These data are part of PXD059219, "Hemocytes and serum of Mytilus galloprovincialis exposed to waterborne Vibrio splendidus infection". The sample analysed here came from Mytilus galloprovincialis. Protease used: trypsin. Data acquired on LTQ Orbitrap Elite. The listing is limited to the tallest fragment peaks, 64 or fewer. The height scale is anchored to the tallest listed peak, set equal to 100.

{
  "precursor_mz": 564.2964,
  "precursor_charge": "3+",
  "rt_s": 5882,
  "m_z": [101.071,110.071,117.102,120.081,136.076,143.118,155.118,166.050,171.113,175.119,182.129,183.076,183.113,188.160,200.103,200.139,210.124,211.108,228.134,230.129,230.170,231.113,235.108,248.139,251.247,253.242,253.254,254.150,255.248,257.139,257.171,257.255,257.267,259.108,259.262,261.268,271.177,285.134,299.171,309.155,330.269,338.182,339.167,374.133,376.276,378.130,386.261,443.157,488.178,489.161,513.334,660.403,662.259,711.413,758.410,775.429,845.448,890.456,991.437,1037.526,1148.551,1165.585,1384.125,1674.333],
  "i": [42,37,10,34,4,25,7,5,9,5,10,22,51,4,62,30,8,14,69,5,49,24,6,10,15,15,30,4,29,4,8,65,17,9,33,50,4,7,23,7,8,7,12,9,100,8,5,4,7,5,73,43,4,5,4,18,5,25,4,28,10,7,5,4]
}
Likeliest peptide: GAVAQVQFDDFHK[TMT6plex]
Est. probability: 99%
Could also be: none close
Modifications: a TMT 6/10/11-plex tag on K13; Intensity explained: 58%; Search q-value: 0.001; Precursor neutral mass: 1689.867 Da; Residues whose order the peaks leave open: G1-V3, Q5-V6
Ion assignments:
* 376.276 = y(1)
* 513.334 = y(2)
* 257.171 = y(2)^2+
* 660.403 = y(3)
* 775.429 = y(4)
* 890.456 = y(5)
* 1037.526 = y(6)
* 1165.585 = y(7)
* 228.134 = b(3)
* 299.171 = b(4)
* 758.410 = y(4)-NH3
* 1148.551 = y(7)-NH3
* 210.124 = b(3)-H2O
* 101.071 = a(2)
* 200.139 = a(3)
* 271.177 = a(4)
* 143.118 = AV-CO internal
* 171.113 = AV internal
* 200.103 = AQ internal
* 257.139 = FH-CO internal
* 285.134 = FH internal
* 378.130 = FDD internal
* 110.071 = Imm-H
* 120.081 = Imm-F
* 230.170 = intact tag